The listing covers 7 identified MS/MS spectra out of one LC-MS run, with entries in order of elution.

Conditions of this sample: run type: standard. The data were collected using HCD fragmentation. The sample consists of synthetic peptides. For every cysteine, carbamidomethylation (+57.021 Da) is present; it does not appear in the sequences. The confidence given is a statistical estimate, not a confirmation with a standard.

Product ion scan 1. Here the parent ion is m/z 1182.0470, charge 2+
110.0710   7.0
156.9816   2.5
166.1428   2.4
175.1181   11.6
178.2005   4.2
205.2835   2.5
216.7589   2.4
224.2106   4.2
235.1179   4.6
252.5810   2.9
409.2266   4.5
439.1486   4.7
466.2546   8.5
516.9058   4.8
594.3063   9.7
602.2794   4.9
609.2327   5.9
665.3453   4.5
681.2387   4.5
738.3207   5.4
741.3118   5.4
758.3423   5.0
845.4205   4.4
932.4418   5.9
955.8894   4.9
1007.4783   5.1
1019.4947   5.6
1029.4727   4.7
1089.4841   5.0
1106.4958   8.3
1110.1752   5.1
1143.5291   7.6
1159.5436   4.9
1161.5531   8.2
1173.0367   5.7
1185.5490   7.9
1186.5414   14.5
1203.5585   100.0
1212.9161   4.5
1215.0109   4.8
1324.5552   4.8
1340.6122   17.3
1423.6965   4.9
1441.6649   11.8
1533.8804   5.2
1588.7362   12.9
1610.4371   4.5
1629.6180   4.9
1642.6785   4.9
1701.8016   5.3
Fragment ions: y12 at 1203.5585, y13 at 1340.6122, y12-17 at 1186.5414, y15 at 1588.7362, y14 at 1441.6649, y1 at 175.1181, y5 at 594.3063, y4 at 466.2546, y11 at 1106.4958, y12-18 at 1185.5490, b12-17 at 1143.5291, immonium H at 110.0710, y9 at 932.4418, precursor-18^2 at 1173.0367, y10 at 1019.4947, y16 at 1701.8016, y11-17 at 1089.4841, b9-17 at 758.3423, y12^2 at 602.2794, int(HP) at 235.1179, y3 at 409.2266, y8 at 845.4205
Best match: AGGNSSTSIFTHPSSSGGHQGPHR
Chance of being right: 99%
Intensity explained: 68%
Residues whose order the peaks leave open: A1-S8, G17-H19, P22-H23

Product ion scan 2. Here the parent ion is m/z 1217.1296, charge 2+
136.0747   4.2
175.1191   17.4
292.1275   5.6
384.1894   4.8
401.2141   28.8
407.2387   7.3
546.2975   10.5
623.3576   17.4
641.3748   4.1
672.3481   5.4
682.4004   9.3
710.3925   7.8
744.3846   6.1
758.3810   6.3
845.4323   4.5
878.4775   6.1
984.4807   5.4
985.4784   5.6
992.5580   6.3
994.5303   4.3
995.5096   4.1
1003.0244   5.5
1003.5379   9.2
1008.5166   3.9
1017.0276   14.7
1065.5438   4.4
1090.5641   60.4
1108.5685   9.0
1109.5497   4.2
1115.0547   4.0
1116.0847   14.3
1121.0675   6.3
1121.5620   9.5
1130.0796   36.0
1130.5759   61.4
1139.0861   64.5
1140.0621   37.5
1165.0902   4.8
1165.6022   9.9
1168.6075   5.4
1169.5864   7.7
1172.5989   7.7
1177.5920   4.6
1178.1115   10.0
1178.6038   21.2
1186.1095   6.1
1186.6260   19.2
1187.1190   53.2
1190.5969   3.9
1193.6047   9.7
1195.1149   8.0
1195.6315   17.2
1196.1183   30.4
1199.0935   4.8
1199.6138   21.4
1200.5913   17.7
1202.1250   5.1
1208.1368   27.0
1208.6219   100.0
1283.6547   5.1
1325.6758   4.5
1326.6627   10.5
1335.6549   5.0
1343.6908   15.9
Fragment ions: precursor-17^2 at 1208.6219, b23^2+i at 1130.5759, b12 at 1090.5641, b23^2 at 1130.0796, y3 at 401.2141, precursor-18^2 at 1208.1368, b7 at 623.3576, y1 at 175.1191, y12 at 1343.6908, b21^2 at 1017.0276, y12-17 at 1326.6627, b23-17^2 at 1121.5620, a8 at 682.4004, y21-18^2 at 1108.5685, b8 at 710.3925, y23-18^2 at 1172.5989, b17-18^2 at 758.3810, b23-18^2 at 1121.0675, y6 at 744.3846, b10 at 878.4775, y12^2 at 672.3481, y10-17 at 1168.6075, b15 at 1335.6549, y3-17 at 384.1894, b13 at 1177.5920, y12-18 at 1325.6758, b18^2 at 845.4323, b22^2 at 1065.5438, b21-17^2 at 1008.5166
Best match: AGAPLGRSPAPDSASPTRLTEPER
Chance of being right: 90%
Intensity explained: 53%
Residues whose order the peaks leave open: A1-R7, P9-A10, P11-D12, A14-S15, P16-R18, L19-E21

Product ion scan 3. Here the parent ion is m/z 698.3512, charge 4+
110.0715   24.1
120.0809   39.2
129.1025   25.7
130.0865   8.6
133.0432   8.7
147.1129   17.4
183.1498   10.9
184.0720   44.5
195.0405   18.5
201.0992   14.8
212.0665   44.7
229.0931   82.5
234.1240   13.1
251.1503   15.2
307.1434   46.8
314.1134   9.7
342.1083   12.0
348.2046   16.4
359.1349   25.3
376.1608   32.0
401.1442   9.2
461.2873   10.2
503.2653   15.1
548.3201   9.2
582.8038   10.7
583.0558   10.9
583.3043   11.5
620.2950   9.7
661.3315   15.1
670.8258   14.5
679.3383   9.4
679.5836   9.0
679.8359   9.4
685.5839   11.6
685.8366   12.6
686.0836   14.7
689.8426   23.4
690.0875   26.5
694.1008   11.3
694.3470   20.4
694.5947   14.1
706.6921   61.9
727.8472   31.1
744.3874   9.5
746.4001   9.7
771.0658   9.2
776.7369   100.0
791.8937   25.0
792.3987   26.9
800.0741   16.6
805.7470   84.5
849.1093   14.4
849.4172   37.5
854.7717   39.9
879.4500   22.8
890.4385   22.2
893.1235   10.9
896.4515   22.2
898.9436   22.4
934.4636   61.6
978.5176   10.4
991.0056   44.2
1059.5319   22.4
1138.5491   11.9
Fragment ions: y20^3 at 776.7369, y21^3 at 805.7470, b2 at 229.0931, y18^3 at 706.6921, y16^2 at 934.4636, y2 at 307.1434, b2-17 at 212.0665, y17^2 at 991.0056, y22^3 at 854.7717, immonium F at 120.0809, b3 at 376.1608, y12^2 at 727.8472, y13^2+i at 792.3987, y1-18 at 129.1025, b3-17 at 359.1349, y13^2 at 791.8937, immonium H at 110.0715, y7 at 879.4500, y15^2 at 898.9436, y18^2 at 1059.5319, precursor-17^4+i at 694.3470, y1 at 147.1129, int(PLH) at 348.2046, int(LH) at 251.1503, y4 at 503.2653, a2 at 201.0992, y11^2 at 670.8258, precursor-17^4+2i at 694.5947, y9 at 1138.5491, precursor-17^4 at 694.1008, y8 at 978.5176, int(PLHL) at 461.2873, y19^3 at 744.3874, immonium C(cam) at 133.0432, y1-17 at 130.0865
Best match: NNFSPLHLAVDKNTTCVGRYPVCK
Chance of being right: 99%
Intensity explained: 70%
Residues whose order the peaks leave open: V10-D11, G18-Y20, P21-V22

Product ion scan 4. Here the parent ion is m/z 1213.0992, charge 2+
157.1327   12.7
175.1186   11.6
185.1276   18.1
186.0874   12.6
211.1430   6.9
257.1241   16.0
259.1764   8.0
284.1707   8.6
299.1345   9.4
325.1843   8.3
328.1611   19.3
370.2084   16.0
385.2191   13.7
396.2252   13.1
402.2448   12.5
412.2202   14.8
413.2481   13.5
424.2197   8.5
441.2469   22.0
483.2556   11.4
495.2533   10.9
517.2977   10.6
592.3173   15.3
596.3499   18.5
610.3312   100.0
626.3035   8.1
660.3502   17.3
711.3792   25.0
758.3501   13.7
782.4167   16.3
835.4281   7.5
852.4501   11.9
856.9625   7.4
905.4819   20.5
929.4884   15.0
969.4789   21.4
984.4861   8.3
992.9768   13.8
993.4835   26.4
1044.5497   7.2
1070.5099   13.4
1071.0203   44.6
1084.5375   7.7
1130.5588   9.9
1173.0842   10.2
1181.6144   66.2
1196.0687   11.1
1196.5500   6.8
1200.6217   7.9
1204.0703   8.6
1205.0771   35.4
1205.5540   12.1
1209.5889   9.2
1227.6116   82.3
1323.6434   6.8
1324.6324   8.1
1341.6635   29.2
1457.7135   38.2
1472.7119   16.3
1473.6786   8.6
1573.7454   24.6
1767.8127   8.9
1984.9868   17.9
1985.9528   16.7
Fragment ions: y5 at 610.3312, y11 at 1227.6116, y12 at 1341.6635, y18^2+i at 993.4835, y6 at 711.3792, y14 at 1573.7454, b5 at 441.2469, b2 at 185.1276, y18 at 1984.9868, y7 at 782.4167, y13 at 1472.7119, int(GQA) at 257.1241, b4 at 370.2084, y5-18 at 592.3173, y8 at 929.4884, int(PSNL) at 412.2202, y18^2 at 992.9768, y3 at 385.2191, a5 at 413.2481, a2 at 157.1327, int(GQ) at 186.0874, b9 at 852.4501, y10 at 1130.5588, int(PSN) at 299.1345, y11-18 at 1209.5889, y2 at 284.1707, b5-17 at 424.2197, y18-17^2 at 984.4861, y12-17 at 1324.6324, b11 at 1084.5375, b9-17 at 835.4281, y12-18 at 1323.6434
Best match: AIGQAPSNLTMNPSNFATPQTHK
Chance of being right: 99%
Intensity explained: 55%
Residues whose order the peaks leave open: A1-I2, G3-Q4, P6-L9, S14-N15, P19-Q20, H22-K23

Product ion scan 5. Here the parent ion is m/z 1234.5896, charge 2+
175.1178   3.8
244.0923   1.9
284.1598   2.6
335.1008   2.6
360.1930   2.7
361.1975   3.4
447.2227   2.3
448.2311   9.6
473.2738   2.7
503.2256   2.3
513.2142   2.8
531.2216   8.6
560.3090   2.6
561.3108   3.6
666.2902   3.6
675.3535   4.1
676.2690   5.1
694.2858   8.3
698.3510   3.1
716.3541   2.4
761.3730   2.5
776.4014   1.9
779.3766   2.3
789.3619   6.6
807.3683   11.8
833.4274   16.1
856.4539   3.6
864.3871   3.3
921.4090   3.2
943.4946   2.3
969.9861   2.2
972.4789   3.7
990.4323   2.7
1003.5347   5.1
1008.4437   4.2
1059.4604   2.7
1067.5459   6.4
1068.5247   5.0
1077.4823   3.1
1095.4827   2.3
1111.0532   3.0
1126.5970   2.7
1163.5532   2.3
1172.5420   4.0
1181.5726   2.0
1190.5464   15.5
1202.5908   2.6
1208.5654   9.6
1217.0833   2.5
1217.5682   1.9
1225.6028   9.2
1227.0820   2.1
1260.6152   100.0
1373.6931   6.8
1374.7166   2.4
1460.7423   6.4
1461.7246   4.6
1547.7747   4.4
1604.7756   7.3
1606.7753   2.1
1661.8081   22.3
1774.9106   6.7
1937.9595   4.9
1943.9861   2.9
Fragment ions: y11 at 1260.6152, y16 at 1661.8081, y7 at 833.4274, b12-18 at 1190.5464, b7 at 807.3683, y3 at 448.2311, b12 at 1208.5654, precursor-18^2 at 1225.6028, b5 at 531.2216, b6 at 694.2858, y15 at 1604.7756, y12 at 1373.6931, y17 at 1774.9106, b7-18 at 789.3619, y20^2 at 1067.5459, y13 at 1460.7423, y9 at 1003.5347, b6-18 at 676.2690, y18 at 1937.9595, y14 at 1547.7747, b10 at 1008.4437, y5 at 675.3535, y1 at 175.1178, a6 at 666.2902, y4 at 561.3108, y2 at 361.1975, b8 at 864.3871, b9 at 921.4090, b11-18 at 1077.4823, y21^2 at 1111.0532, b5-18 at 513.2142, int(PVYL) at 473.2738, b10-18 at 990.4323, int(PVY) at 360.1930, b3 at 335.1008, int(SPV) at 284.1598, y10 at 1163.5532, a7 at 779.3766, a5 at 503.2256, b11 at 1095.4827, int(SPVY) at 447.2227, y6 at 776.4014
Best match: SCSPVYLGGSSIPCGIGTNISWR
Chance of being right: 99%
Intensity explained: 84%
Residues whose order the peaks leave open: S1-C2, P4-V5, G15-I16

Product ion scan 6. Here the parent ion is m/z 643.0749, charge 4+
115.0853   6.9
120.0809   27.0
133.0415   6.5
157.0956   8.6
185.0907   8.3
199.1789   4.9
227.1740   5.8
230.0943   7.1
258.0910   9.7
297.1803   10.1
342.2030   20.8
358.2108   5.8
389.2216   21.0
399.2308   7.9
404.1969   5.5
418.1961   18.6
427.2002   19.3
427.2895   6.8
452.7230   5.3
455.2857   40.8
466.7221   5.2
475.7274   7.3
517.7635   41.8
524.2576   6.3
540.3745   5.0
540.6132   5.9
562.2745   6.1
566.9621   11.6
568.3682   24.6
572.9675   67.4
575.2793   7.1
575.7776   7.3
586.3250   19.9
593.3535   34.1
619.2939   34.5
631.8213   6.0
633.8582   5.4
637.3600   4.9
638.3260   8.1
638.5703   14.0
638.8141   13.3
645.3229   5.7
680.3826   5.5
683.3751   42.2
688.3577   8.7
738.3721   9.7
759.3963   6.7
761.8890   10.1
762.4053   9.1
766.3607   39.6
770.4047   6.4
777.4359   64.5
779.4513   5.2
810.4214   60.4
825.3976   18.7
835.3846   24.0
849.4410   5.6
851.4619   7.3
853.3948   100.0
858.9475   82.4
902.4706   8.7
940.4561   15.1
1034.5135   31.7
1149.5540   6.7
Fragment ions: b9 at 853.3948, y15^2 at 858.9475, y15^3 at 572.9675, y7 at 777.4359, y14^2 at 810.4214, int(PPFLLD) at 683.3751, y9^2 at 517.7635, b8 at 766.3607, b7 at 619.2939, y5 at 593.3535, y9 at 1034.5135, immonium F at 120.0809, b9-18 at 835.3846, y7^2 at 389.2216, int(LLD) at 342.2030, int(PFLLD) at 586.3250, b9^2 at 427.2002, a9 at 825.3976, b9-18^2 at 418.1961, precursor-18^4 at 638.5703, precursor-17^4 at 638.8141, y5^2 at 297.1803, y13^2 at 761.8890, int(PC) at 258.0910, a8 at 738.3721, y12^2 at 688.3577, y16^2 at 902.4706, int(SP-28) at 157.0956, int(SP) at 185.0907, b10^2 at 475.7274, y10^2+i at 575.7776, int(PC-28) at 230.0943, y10^2 at 575.2793, y10 at 1149.5540, immonium C(cam) at 133.0415, b11^2 at 524.2576, b6 at 562.2745, y11^2 at 631.8213, y14^3 at 540.6132, int(LL) at 227.1740, int(PFL) at 358.2108, b13-18^2 at 645.3229, y6 at 680.3826, b10-18^2 at 466.7221, int(LL-28) at 199.1789
Best match: RGSGFGGFSPPFLLDPCPSPAHIR
Chance of being right: 99%
Intensity explained: 84%
Residues whose order the peaks leave open: R1-G6, P16-C17, P20-R24

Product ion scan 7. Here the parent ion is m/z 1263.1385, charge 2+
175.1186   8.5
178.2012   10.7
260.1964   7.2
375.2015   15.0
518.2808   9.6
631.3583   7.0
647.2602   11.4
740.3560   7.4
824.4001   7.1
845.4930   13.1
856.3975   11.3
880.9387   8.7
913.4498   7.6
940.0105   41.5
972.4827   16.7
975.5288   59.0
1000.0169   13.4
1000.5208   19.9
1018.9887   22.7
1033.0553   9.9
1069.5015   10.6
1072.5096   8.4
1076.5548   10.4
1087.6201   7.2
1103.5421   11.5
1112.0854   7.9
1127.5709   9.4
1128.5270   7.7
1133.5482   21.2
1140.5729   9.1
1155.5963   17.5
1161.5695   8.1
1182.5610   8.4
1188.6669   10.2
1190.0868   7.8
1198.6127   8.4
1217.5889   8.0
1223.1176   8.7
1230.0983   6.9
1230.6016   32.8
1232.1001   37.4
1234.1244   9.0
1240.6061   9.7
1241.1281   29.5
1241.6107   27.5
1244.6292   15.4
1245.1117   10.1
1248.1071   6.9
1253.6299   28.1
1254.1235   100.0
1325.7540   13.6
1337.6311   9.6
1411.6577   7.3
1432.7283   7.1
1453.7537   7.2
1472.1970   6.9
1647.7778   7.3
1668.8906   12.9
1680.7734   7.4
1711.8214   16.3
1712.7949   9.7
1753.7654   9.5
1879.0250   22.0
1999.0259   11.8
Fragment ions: precursor-18^2 at 1254.1235, y17^2 at 975.5288, y16^2 at 940.0105, y16 at 1879.0250, b21^2 at 1133.5482, y21^2 at 1155.5963, y11 at 1325.7540, y7 at 845.4930, y14 at 1668.8906, b7 at 647.2602, y19^2 at 1076.5548, y10 at 1188.6669, y18^2 at 1033.0553, y4 at 518.2808, b13 at 1337.6311, b12-18 at 1182.5610, b11 at 1072.5096, y20^2 at 1112.0854, b22^2 at 1190.0868, b16 at 1680.7734, y9 at 1087.6201, y2 at 260.1964, y5 at 631.3583
Best match: SQSASDAPLSQQHTLETLLEEIK
Chance of being right: 99%
Intensity explained: 45%
Residues whose order the peaks leave open: S1-Q2, P8-L9, S10-Q11, L15-E16, T17-L18